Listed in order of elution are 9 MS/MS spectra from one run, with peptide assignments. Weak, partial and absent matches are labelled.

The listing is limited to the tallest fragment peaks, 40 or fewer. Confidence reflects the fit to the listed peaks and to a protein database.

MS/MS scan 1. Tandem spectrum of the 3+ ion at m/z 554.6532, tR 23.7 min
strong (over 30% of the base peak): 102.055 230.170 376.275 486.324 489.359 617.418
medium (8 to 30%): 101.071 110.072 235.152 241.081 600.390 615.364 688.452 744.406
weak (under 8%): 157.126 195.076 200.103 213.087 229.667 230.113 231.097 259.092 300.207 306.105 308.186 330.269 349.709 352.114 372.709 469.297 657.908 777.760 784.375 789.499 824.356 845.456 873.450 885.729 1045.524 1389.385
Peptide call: K[TMT6plex]QEEETAQLK[TMT6plex]
Probability: 0.90
Competing matches: [TMT6plex]-KQEEETAQLK[TMT6plex] - 0.10
The fragments leave the site open.
Modified residues: a TMT 6/10/11-plex tag on K1 and a TMT 6/10/11-plex tag on K10 | Order not fixed by the main ion series: K1-Q2
Fragment matches (best match): Imm-Q (101.071) | Imm-E (102.055) | internal AQ (200.103) | internal ET-H2O (213.087) | whole tag (230.170) | internal ET (231.097) | b2-NH3++ (235.152) | internal EE-H2O (241.081) | internal EE (259.092) | b3++ (308.186) | a1 (330.269) | b4++ (372.709) | y1 (376.275) | b2-NH3 (469.297) | b2 (486.324) | y2 (489.359) | y3-NH3 (600.390) | b3 (615.364) | y3 (617.418) | y4 (688.452) | b4 (744.406) | y5 (789.499) | a5 (845.456) | b5 (873.450) | b7 (1045.524)

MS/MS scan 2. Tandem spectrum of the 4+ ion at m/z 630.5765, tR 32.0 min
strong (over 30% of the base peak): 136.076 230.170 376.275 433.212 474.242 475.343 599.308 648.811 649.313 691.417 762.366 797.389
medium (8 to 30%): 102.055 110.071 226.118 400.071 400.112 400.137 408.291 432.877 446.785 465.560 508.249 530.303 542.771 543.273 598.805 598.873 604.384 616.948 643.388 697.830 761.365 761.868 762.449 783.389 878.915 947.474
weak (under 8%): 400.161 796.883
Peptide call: [TMT6plex]-GPYREDHPDPAGAYASEVK[TMT6plex] picked at isotope +2
Probability: 0.99
Competing matches: none
Modified residues: a TMT 6/10/11-plex tag on the N-terminus and a TMT 6/10/11-plex tag on K19 | Order not fixed by the main ion series: G1-D6, P8-D9, P10-G12
Fragment matches: Imm-E (102.055) | Imm-H (110.071) | Imm-Y (136.076) | internal PAG (226.118) | whole tag (230.170) | y1 (376.275) | b9+++ (432.877) | b9+++ isotope (433.212) | b6++ (474.242) | y2 (475.343) | b7++ (542.771) | b7++ isotope (543.273) | y3 (604.384) | b9++ (648.811) | b9++ isotope (649.313) | y4 (691.417) | b12++ (761.365) | b12++ isotope (761.868) | b12++ 2nd isotope (762.366) | y5 (762.449) | b13++ (796.883) | b13++ isotope (797.389) | b6 (947.474)

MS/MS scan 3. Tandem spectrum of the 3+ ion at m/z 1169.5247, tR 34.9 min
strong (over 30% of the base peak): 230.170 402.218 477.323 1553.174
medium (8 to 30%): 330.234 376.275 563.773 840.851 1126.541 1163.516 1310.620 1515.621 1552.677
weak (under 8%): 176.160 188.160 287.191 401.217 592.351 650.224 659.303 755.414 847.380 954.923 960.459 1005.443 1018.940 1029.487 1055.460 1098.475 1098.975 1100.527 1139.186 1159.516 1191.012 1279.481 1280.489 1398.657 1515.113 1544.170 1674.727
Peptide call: [TMT6plex]-GDPC[Carbamidomethyl]STIC[Carbamidomethyl]C[Carbamidomethyl]REDLNEASPSPGGC[Carbamidomethyl]YDTK[TMT6plex] picked at isotope +2
Probability: 0.90
Competing matches: [TMT6plex]-GDPC[Carbamidomethyl]STIC[Carbamidomethyl]C[Carbamidomethyl]REDLN[Deamidated]EASPSPGGC[Carbamidomethyl]YDTK[TMT6plex] picked at isotope +1 - 0.10
Either deamidation, or the instrument picked a heavier isotope.
Modified residues: a TMT 6/10/11-plex tag on the N-terminus, carbamidomethylation on C4, carbamidomethylation on C8, carbamidomethylation on C9, carbamidomethylation on C23 and a TMT 6/10/11-plex tag on K27 | Order not fixed by the main ion series: P3-C4, S5-T6, C8-D12, L13-E15, A16-S17, P18-S19, G21-C23
Fragment matches (best match): whole tag (230.170) | b1 (287.191) | y1 (376.275) | b2 (402.218) | y2 (477.323) | y8++ (563.773) | y3 (592.351) | internal PGGC[Carbamidomethyl]YD (650.224) | b4 (659.303) | y4 (755.414) | b12++ (840.851) | b6 (847.380) | b7 (960.459) | b15++ (1018.940) | y7 (1029.487) | y8 (1126.541) | y10 (1310.620)

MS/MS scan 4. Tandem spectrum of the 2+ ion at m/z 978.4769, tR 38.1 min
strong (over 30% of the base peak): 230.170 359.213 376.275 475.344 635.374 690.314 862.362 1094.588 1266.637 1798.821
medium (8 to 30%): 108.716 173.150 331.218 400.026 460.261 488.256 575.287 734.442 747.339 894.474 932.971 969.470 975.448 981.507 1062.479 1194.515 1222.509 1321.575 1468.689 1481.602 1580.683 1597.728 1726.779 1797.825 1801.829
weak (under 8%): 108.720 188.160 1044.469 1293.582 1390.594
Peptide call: [TMT6plex]-EESDGDLSC[Carbamidomethyl]VC[Carbamidomethyl]VK[TMT6plex]
Probability: 0.99
Competing matches: none
Modified residues: a TMT 6/10/11-plex tag on the N-terminus, carbamidomethylation on C9, carbamidomethylation on C11 and a TMT 6/10/11-plex tag on K13 | Order not fixed by the main ion series: none
Fragment matches: whole tag (230.170) | a1 (331.218) | b1 (359.213) | y1 (376.275) | a2 (460.261) | y2 (475.344) | b2 (488.256) | b3 (575.287) | y3 (635.374) | b4 (690.314) | y4 (734.442) | b5 (747.339) | b6 (862.362) | y5 (894.474) | parent-H2O++ (969.470) | b7 (975.448) | y6 (981.507) | b8-H2O (1044.469) | b8 (1062.479) | y7 (1094.588) | a9 (1194.515) | b9 (1222.509) | y9 (1266.637) | a10 (1293.582) | b10 (1321.575) | y11 (1468.689) | b11 (1481.602) | b12 (1580.683) | y12 (1597.728)

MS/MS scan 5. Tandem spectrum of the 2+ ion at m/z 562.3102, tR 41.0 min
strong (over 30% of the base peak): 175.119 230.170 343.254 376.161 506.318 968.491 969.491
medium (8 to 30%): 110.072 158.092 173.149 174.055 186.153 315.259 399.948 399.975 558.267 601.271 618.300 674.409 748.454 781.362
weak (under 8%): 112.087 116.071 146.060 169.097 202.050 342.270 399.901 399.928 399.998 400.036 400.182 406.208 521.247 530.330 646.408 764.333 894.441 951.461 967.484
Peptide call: [TMT6plex]-IYPAGW[Dioxidation]R
Probability: 0.90
Competing matches: none
Modified residues: a TMT 6/10/11-plex tag on the N-terminus and dioxidation on W6 | Order not fixed by the main ion series: G5-W6
Fragment matches: Imm-R-NH3 (112.087) | y1-NH3 (158.092) | internal PA (169.097) | y1 (175.119) | whole tag (230.170) | a1 (315.259) | b1 (343.254) | y2-NH3 (376.161) | b2 (506.318) | y4 (521.247) | y5-NH3 (601.271) | y5 (618.300) | b4 (674.409) | y6-NH3 (764.333) | y6 (781.362)

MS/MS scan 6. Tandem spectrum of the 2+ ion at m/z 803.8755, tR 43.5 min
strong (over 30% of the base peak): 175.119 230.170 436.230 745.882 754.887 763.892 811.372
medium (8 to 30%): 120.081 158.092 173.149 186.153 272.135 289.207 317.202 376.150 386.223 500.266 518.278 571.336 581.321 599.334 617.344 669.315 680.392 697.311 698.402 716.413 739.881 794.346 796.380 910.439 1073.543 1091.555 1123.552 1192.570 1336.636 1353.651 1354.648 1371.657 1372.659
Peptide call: [TMT6plex]-SS[Phospho]NVVPYDFNR
Probability: 0.98
Competing matches: none
Modified residues: a TMT 6/10/11-plex tag on the N-terminus and phosphorylation on S2 | Order not fixed by the main ion series: N3-V4, P6-D8, F9-N10
Fragment matches: Imm-F (120.081) | y1-NH3 (158.092) | y1 (175.119) | whole tag (230.170) | y2-NH3 (272.135) | a1 (289.207) | b1 (317.202) | internal PYD (376.150) | b2-H3PO4 (386.223) | y3 (436.230) | b3-H3PO4 (500.266) | b4-H3PO4 (599.334) | a4 (669.315) | b4 (697.311) | b5-H3PO4 (698.402) | parent-H3PO4++ (754.887) | y6-NH3 (794.346) | b5 (796.380) | y6 (811.372) | y7 (910.439) | b8-H3PO4 (1073.543) | y9 (1123.552) | y10-H3PO4 (1192.570)

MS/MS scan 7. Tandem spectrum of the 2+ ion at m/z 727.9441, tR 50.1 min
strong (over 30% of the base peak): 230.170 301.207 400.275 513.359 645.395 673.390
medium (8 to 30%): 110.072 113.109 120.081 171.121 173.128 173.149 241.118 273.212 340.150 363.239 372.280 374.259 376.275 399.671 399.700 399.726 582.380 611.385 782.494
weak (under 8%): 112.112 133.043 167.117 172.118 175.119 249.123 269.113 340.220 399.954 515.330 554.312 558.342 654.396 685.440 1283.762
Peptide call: [TMT6plex]-AVLC[Carbamidomethyl]PPP[Oxidation]VK[TMT6plex]
Probability: 0.35
Competing matches: [TMT6plex]-AVLC[Carbamidomethyl]PP[Oxidation]PVK[TMT6plex] - 0.35
The fragments leave the site open.
Fragment matches (best match): Imm-C(cam) (133.043) | whole tag (230.170) | a1 (273.212) | b1 (301.207) | a2 (372.280) | y1 (376.275) | b2 (400.275) | b3 (513.359) | a4 (645.395) | b4 (673.390) | y4 (685.440) | y5 (782.494)

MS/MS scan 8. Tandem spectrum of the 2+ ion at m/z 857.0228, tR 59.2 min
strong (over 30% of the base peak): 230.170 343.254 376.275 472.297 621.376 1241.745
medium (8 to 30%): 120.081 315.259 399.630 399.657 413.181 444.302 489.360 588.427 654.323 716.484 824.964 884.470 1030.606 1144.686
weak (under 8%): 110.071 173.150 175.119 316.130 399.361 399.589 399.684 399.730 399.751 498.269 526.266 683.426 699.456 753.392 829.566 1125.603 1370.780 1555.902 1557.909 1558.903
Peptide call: [TMT6plex]-LEPPW[Dioxidation]IQVLK[TMT6plex]
Probability: 0.90
Competing matches: none
Modified residues: a TMT 6/10/11-plex tag on the N-terminus, dioxidation on W5 and a TMT 6/10/11-plex tag on K10 | Order not fixed by the main ion series: P4-W5
Fragment matches: whole tag (230.170) | a1 (315.259) | internal PW[Dioxidation] (316.130) | b1 (343.254) | y1 (376.275) | internal PPW[Dioxidation] (413.181) | a2 (444.302) | b2 (472.297) | y2 (489.360) | internal PPW[Dioxidation]I (526.266) | y3 (588.427) | y8++ (621.376) | internal PPW[Dioxidation]IQ (654.323) | y4-NH3 (699.456) | y4 (716.484) | internal PPW[Dioxidation]IQV (753.392) | y5 (829.566) | b5 (884.470) | y6-NH3 (1030.606) | b7 (1125.603) | y7 (1144.686) | y8 (1241.745) | y9 (1370.780)

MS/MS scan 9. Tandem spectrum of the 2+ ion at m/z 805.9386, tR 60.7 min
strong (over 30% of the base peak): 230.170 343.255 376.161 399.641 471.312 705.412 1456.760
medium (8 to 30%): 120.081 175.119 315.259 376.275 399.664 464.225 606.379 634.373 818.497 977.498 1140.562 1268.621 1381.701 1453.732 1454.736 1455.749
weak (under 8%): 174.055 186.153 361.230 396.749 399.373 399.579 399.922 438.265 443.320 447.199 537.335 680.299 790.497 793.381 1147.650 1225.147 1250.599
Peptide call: [TMT6plex]-LQYAIISEAW[Dioxidation]R
Probability: 0.90
Competing matches: none
Modified residues: a TMT 6/10/11-plex tag on the N-terminus and dioxidation on W10 | Order not fixed by the main ion series: S7-E8, A9-W10
Fragment matches: y1 (175.119) | whole tag (230.170) | a1 (315.259) | b1 (343.255) | y2-NH3 (376.161) | a2 (443.320) | y3-NH3 (447.199) | y3 (464.225) | b2 (471.312) | a3 (606.379) | b3 (634.373) | y5 (680.299) | b4 (705.412) | a5 (790.497) | y6 (793.381) | b5 (818.497) | y8 (977.498) | y9 (1140.562) | b8 (1147.650) | y10-H2O (1250.599) | y10 (1268.621)

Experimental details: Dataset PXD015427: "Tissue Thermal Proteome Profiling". Sample origin: Rattus norvegicus. Heated tissue or blood lysates processed with modified SP3, trypsin digestion, TMT10 labelling; shotgun LC-MS/MS on Q Exactive and Orbitrap Fusion Lumos. The proteins underwent trypsin digestion. The data were collected using HCD fragmentation.